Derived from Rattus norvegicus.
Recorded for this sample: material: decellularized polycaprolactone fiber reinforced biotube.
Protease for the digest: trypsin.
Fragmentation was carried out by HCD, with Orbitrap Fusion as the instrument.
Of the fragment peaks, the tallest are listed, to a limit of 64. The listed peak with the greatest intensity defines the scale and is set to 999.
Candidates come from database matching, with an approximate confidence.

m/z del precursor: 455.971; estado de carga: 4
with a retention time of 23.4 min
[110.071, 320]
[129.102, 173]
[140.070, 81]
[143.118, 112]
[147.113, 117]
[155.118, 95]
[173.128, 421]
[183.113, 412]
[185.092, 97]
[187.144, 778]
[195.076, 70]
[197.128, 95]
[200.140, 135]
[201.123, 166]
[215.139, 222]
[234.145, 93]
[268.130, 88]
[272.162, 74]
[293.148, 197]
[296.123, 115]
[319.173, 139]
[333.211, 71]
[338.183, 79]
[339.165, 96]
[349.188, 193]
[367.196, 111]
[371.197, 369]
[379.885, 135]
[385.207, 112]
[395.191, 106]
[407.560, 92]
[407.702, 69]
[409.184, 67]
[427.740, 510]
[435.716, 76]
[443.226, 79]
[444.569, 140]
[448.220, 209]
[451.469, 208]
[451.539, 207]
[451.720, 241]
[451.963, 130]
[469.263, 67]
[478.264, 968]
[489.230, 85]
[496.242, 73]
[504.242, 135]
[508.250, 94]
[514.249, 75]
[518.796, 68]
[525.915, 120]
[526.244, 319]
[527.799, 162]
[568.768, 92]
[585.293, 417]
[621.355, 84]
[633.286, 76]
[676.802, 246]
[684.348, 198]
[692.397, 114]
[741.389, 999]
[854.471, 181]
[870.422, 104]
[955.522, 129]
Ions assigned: {"319.17": "y3 +SGR", "448.22": "y4 +E", "684.35": "y6 +VH", "870.42": "y7 +W", "435.72": "y7^2+", "504.24": "y8^2+ +H", "568.77": "y9^2+ +E", "633.29": "y10^2+ +E", "676.80": "y11^2+ +S", "451.54": "y11^3+", "489.23": "y12^3+ +L", "338.18": "b3-18", "339.17": "b3-17", "200.14": "a2", "451.47": "precursor-18^4+", "451.72": "precursor-17^4+", "110.07": "imm. H"}
Peptide candidates:
1. QVQLSEEHWVHESGR (99%)
Formula: C78H117N25O26; Cleavages seen: 9 of 14